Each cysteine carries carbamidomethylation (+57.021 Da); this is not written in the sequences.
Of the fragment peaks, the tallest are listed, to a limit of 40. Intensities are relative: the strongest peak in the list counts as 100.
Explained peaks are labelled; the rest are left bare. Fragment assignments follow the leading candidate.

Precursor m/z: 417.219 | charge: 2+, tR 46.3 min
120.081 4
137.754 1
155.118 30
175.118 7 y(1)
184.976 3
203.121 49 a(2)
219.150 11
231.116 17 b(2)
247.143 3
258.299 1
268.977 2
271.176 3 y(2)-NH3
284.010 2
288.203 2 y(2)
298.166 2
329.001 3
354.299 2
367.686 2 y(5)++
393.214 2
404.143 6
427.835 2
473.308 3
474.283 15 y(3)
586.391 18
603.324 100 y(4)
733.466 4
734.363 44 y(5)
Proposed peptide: VMEWLR
Posterior probability: 0.99
Mods: none
Explained intensity: 71%
Cleavages seen: 5 of 5
Neutral mass: 832.423 Da
Residues the ladder does not order: none

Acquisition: This one is from Homo sapiens. Enzymatic digestion was performed using trypsin. Note that fragmentation was by HCD.